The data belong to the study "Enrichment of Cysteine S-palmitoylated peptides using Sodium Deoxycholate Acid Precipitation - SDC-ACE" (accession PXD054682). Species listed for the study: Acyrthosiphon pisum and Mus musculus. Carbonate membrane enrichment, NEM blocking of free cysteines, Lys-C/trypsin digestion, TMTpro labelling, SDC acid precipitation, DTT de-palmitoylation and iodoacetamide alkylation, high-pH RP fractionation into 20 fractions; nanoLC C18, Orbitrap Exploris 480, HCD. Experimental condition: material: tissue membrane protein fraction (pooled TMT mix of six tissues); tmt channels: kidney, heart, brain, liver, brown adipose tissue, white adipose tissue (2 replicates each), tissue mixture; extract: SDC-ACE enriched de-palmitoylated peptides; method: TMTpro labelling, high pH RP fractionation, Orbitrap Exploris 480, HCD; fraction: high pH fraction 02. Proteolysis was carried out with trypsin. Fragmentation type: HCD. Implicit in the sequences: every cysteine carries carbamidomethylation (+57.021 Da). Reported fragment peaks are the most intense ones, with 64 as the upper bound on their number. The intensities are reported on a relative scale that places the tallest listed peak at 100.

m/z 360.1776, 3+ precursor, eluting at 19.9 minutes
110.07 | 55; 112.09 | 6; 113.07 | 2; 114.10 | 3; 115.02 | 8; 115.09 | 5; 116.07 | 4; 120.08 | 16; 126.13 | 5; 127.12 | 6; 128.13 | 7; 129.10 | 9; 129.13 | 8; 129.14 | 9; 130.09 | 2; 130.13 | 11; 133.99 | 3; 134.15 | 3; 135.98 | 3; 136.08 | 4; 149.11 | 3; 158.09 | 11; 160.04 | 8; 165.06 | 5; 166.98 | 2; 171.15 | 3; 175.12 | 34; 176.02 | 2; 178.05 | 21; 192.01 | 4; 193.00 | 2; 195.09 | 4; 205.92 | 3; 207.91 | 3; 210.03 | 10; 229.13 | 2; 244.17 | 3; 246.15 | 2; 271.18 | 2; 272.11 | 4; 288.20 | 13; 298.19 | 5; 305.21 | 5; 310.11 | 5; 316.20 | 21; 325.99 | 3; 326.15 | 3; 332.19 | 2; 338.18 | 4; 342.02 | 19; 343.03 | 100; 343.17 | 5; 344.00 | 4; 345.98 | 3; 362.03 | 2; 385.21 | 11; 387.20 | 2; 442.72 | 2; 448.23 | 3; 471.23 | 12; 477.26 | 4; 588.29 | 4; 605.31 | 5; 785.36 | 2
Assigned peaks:
ion	m/z
y1 +R	175.12
y2 +Y	338.18
y5++ +FQR	385.21
y6++ +D	442.72
y7++ +G	471.23
b2 +HG	195.09
b3 +D	310.11
y1-NH3	158.09
y3-NH3	477.26
y4-NH3	605.31
int QRY	448.23
imm. H	110.07
imm. R-NH3	112.09
imm. F	120.08
imm. Y	136.08
Peptide: HGDFQRYR [secure, 98%]
Chemical formula: C47H67N17O13
Calculated mass: 1077.5104 Da
Precursor mass error: +0.5 ppm
Backbone bonds with an ion: 5 of 7
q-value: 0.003
Protein match: Signal recognition particle subunit SRP68 (Srp68, Q8BMA6)
Protein's organism: Mus musculus
Order taken from the database: F4-R6